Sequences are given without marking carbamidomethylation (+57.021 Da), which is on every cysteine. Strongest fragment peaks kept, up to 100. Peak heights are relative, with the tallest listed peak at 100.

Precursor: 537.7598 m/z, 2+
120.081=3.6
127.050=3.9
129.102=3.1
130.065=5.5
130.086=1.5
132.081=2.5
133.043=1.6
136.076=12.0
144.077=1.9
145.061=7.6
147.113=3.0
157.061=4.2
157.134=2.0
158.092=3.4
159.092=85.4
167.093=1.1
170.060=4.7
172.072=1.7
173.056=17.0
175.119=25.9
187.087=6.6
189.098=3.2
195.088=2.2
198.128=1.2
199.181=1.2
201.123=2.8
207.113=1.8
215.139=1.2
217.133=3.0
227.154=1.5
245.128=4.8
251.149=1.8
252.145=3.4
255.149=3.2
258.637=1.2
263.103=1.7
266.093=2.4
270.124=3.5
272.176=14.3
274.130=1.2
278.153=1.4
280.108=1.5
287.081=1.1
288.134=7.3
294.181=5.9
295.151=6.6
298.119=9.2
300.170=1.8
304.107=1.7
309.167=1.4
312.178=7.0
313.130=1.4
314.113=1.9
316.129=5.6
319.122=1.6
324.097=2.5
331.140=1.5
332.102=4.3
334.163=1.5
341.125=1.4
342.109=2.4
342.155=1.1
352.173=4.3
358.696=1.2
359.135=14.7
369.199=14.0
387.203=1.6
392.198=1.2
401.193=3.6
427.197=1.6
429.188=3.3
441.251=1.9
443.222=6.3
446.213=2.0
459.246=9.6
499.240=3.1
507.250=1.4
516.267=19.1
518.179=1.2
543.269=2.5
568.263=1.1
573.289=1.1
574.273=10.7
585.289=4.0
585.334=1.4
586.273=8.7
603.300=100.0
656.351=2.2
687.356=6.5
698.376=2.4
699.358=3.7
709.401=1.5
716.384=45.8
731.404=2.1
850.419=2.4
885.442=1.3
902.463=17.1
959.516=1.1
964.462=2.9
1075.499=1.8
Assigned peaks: y5 at 603.300; imm W at 159.092; y6 at 716.384; y1 at 175.119; y4 at 516.267; y7 at 902.463; b1 at 173.056; b2 at 359.135; internal-WL-CO at 272.176; y3 at 369.199; y5-NH3 at 586.273; a1 at 145.061; y2 at 312.178; y2-NH3 at 295.151; y7-NH3++ at 443.222; y3-NH3 at 352.173; y5-H2O at 585.289; y6-NH3 at 699.358; imm F at 120.081; y1-NH3 at 158.092; internal-SFGH at 429.188; y4-NH3 at 499.240; internal-LS at 201.123; y6-H2O at 698.376; internal-GH at 195.088; internal-WL at 300.170; internal-WLS at 387.203; a2 at 331.140; b2-H2O at 341.125; y7-NH3 at 885.442; y6++ at 358.696; y4++ at 258.637; internal-FGH at 342.155; internal-GH-CO at 167.093
Peptide candidates:
1) (+43.01)-EWLSFGHR - 65%
2) (+43.01)-EWISFGHR - 30%
Leucine and isoleucine cannot be told apart here.
Neutral mass: 1073.505 Da

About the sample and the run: This one is from Homo sapiens. Experimental condition: clinical group: histologically normal; time: adult; material: CD4+ T cells; extract: basic reversed-phase peptide fractionation; method: basic reversed-phase fractionation, LTQ Orbitrap Elite; fraction: 22. The sample was digested using trypsin. Frag. method: HCD.